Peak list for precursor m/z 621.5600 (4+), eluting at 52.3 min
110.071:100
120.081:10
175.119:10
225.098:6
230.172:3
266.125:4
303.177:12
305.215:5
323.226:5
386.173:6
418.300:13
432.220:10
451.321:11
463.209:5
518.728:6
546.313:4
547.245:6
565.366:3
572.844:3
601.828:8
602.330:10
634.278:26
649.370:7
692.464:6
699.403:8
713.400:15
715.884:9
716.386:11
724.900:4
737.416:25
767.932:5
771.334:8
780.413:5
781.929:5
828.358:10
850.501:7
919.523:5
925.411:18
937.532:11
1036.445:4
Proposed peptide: (tmtpro)-IFGDLSHQLDQPGHSDEQR
Conf.: secure
Backbone bonds with an ion: 15 of 18
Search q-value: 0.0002
From protein: Bridging integrator 3 (BIN3, Q9NQY0)
Species: Homo sapiens
Stretches of unproven order: G3-D4, H7-Q8, L9-D10
Interpreted peaks: y1 (175.119) | y2 (303.177) | y3 (432.220) | y4 (547.245) | y5 (634.278) | y6 (771.334) | y6²⁺ (386.173) | y7 (828.358) | y8 (925.411) | y8²⁺ (463.209) | b1 (418.300) | b2 (565.366) | b4 (737.416) | b5 (850.501) | b6 (937.532) | b8²⁺ (601.828) | b10²⁺ (715.884) | y9-NH3 (1036.445) | y9-NH3²⁺ (518.728) | b6-H2O (919.523) | b9-H2O²⁺ (649.370) | int. SH (225.098) | int. HQ (266.125) | imm(H) (110.071) | imm(F) (120.081) | cleaved tag (305.215) | b8²⁺ isotope (602.330) | b10²⁺ isotope (716.386)

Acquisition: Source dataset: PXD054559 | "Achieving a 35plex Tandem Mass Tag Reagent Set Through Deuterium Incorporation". The material is from Homo sapiens. Sample conditions: material: cells. enzyme=trypsin. Fragmentation type: HCD.